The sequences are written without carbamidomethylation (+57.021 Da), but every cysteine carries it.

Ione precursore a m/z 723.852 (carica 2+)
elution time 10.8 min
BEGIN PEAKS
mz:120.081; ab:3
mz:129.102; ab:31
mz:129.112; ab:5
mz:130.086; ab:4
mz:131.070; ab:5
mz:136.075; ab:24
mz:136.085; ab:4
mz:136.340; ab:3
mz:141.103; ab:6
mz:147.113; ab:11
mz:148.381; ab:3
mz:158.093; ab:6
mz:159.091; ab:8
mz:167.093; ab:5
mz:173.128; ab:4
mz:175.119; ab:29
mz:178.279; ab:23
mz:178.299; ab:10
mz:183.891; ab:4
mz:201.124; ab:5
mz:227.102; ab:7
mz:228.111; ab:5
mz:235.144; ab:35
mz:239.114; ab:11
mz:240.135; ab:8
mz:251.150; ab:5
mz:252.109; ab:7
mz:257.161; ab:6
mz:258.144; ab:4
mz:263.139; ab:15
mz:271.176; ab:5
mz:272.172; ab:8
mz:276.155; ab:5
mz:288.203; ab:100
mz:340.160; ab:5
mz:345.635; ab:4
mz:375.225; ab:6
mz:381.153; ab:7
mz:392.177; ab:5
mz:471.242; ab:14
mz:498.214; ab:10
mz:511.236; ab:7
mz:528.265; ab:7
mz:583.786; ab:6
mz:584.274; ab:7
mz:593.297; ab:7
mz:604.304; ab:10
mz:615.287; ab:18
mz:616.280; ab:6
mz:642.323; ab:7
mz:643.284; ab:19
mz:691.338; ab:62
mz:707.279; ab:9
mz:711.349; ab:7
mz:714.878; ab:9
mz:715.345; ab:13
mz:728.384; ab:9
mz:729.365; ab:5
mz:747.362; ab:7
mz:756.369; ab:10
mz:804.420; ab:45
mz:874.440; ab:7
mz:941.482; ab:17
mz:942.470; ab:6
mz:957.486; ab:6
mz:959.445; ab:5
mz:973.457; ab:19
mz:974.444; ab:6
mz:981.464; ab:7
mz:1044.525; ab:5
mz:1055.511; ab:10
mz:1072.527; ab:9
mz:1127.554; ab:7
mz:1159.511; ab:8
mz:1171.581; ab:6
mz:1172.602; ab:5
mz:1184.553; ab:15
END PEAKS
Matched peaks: 175.119 is y1 +R, 288.203 is y2 +L, 604.304 is y5 +SND, 691.338 is y6 +S, 804.420 is y7 +I, 941.482 is y8 +H, 471.242 is y8++, 1055.511 is y9 +N, 528.265 is y9++, 1184.553 is y10 +E, 642.323 is y11++ +V, 263.139 is b2 +YV, 392.177 is b3 +E, 643.284 is b5 +NH, 756.369 is b6 +I, 1159.511 is b10, 158.093 is y1-NH3, 271.176 is y2-NH3, 583.786 is y10-H2O++, 584.274 is y10-NH3++, 235.144 is a2, 615.287 is a5, 715.345 is parent-NH3++, 173.128 is internal IS-CO, 201.124 is internal IS, 251.150 is internal HI, 252.109 is internal NH, 381.153 is internal ENH, 129.112 is imm R, 136.075 is imm Y
Peptide call: YVENHISSNDLR, probability 0.99
Monoisotopic mass: 1445.6899 Da | Bond coverage: 9 of 11 | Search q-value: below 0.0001 | Source protein: Structural maintenance of chromosomes protein 5 (Smc5, Q8CG46) | Residues: 499-510 | Species: Mus musculus | Observed mass: 1445.689 Da

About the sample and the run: Taxonomy: Mus musculus. Cleaved with trypsin. Mass spectrometer LTQ Orbitrap Elite, fragmentation HCD.